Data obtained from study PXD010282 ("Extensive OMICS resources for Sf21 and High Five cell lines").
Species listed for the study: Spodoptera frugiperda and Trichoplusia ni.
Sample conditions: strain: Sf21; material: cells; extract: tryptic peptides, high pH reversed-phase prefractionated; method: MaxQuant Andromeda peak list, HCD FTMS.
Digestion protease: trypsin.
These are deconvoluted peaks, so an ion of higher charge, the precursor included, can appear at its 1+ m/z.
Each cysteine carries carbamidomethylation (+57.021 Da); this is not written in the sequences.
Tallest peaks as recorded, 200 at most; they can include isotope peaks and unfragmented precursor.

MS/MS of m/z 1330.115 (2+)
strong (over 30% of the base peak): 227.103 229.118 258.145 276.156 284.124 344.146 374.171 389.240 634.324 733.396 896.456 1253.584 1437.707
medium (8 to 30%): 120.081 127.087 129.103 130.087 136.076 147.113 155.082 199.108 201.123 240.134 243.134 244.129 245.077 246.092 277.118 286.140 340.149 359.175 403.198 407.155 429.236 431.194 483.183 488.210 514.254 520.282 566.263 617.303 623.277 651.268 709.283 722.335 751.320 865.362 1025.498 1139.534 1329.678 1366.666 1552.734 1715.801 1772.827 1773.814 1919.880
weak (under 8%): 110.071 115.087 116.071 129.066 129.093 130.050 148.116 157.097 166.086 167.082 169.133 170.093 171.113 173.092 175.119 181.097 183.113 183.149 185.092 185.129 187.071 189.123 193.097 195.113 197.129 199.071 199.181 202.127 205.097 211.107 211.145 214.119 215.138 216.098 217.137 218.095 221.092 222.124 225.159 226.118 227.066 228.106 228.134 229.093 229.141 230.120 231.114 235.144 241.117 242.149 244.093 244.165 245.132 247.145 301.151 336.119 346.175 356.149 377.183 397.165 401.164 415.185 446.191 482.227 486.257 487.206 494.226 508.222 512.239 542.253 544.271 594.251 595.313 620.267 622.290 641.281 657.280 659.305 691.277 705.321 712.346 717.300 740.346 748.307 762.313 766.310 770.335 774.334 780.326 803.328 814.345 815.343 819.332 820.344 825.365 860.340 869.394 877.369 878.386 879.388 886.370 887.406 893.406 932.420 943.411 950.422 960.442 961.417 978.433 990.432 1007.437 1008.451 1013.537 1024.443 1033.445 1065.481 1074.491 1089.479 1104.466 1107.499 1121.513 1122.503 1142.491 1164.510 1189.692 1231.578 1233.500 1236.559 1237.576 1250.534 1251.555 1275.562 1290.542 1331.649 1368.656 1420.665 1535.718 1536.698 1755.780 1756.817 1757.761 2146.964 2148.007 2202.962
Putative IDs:
1. VEDLGPEFGYDALNNEYVNMIEK (firm, 99%)
Modifications: none; Share of listed intensity explained: 70%; Bonds covered: 19 of 22; Order taken from the database: V1-E2, L4-G5, P6-E7
Assigned peaks: y1 +K (147.113) | y2 +E (276.156) | y3 +I (389.240) | y4 +M (520.282) | y5 +N (634.324) | y6 +V (733.396) | y7 +Y (896.456) | y8 +E (1025.498) | y9 +N (1139.534) | y10 +N (1253.584) | y11 +L (1366.666) | y12 +A (1437.707) | y13 +D (1552.734) | y14 +Y (1715.801) | y15 +G (1772.827) | y16 +F (1919.880) | y16++ (960.442) | b2 +VE (229.118) | b3 +D (344.146) | b5 +LG (514.254) | b7 +PE (740.346) | b8 +F (887.406) | b10 +GY (1107.499) | y1-H2O (129.103) | y1-NH3 (130.087) | y2-H2O (258.145) | y5-NH3 (617.303) | y9-NH3 (1122.503) | y10-NH3 (1236.559) | y12-NH3 (1420.665) | y13-NH3 (1535.718) | y15-NH3 (1755.780) | b2-H2O (211.107) | b7-H2O (722.335) | b10-H2O (1089.479) | b12-H2O (1275.562) | a2 (201.123) | a5 (486.257) | int(GP-CO) (127.087) | int(GP) (155.082) | int(LG) (171.113) | int(AL) (185.129) | int(DA) (187.071) | int(GY-CO) (193.097) | int(PE-CO) (199.108) | int(FG) (205.097) | int(VN) (214.119) | int(IE-CO) (215.138) | int(NE-CO) (216.098) | int(MI-CO) (217.137) | int(NM-CO) (218.095) | int(GY) (221.092) | int(ED-H2O) (227.066) | int(PE) (227.103) | int(LN) (228.134) | int(NN) (229.093) | int(IE) (243.134) | int(NE) (244.093) | int(ED) (245.077) | int(MI) (245.132) | int(NM) (246.092) | int(EF) (277.118) | int(GPE) (284.124) | int(DLG) (286.140) | int(GYD) (336.119) | int(NMI) (359.175) | int(PEF) (374.171) | int(YVN) (377.183) | int(NEY) (407.155) | int(EDLG) (415.185) | int(GPEF) (431.194) | int(YVNM) (508.222) | int(PEFGYD) (709.283) | F immonium (120.081) | Y immonium (136.076) | y1 iso1 (148.116) | a2 iso1 (202.127) | int(PE) iso1 (228.106) | b2 iso1 (230.120)